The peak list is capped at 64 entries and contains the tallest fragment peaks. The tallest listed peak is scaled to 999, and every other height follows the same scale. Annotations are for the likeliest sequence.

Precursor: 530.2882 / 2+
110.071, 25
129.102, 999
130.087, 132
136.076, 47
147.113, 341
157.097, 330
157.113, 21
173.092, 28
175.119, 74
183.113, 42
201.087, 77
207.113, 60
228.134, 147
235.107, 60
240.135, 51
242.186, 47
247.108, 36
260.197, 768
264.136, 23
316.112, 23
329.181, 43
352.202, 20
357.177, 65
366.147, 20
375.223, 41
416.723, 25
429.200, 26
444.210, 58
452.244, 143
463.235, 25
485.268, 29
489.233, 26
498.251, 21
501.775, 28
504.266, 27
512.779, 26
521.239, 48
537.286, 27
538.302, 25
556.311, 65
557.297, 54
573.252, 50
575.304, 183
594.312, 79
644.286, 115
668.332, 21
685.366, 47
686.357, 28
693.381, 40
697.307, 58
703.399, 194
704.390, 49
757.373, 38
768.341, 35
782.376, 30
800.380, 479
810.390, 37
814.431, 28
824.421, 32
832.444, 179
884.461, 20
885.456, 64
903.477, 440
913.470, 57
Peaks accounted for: 129.102 is a(2), 130.087 is y(1)-NH3, 147.113 is y(1), 157.097 is b(2), 173.092 is int. AE-CO, 201.087 is int. AE, 228.134 is b(3), 242.186 is y(2)-H2O, 260.197 is y(2), 316.112 is int. AED, 329.181 is a(4), 352.202 is y(6)++, 357.177 is b(4), 375.223 is y(3), 416.723 is y(7)++, 429.200 is int. AEDL, 444.210 is int. KAED, 452.244 is y(8)++, 485.268 is b(5), 501.775 is y(9)++, 504.266 is y(4), 538.302 is b(6)-H2O, 556.311 is b(6), 557.297 is y(5)-H2O, 575.304 is y(5), 668.332 is b(7)-NH3, 703.399 is y(6), 782.376 is b(8)-H2O, 800.380 is b(8), 814.431 is y(7)-H2O, 832.444 is y(7), 885.456 is y(8)-H2O, 903.477 is y(8), 913.470 is b(9)
Best match: GVAEKAEDLK
Confidence: near certain
Modifications: none
Chemical formula: C45H78N12O17
Calculated monoisotopic mass: 1058.5608 Da
Error: +1.0 ppm
Explained intensity: 81%
Bond coverage: 9 of 9
Precursor neutral mass: 1058.562 Da

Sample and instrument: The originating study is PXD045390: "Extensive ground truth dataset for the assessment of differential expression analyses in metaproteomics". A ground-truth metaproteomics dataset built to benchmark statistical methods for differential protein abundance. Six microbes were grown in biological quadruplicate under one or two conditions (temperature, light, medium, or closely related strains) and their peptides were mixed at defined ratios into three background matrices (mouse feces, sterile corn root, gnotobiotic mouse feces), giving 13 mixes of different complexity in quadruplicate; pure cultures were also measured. Enzyme used for proteolysis: trypsin. Tandem mass spectra were obtained on Orbitrap Exploris 480 by means of HCD fragmentation.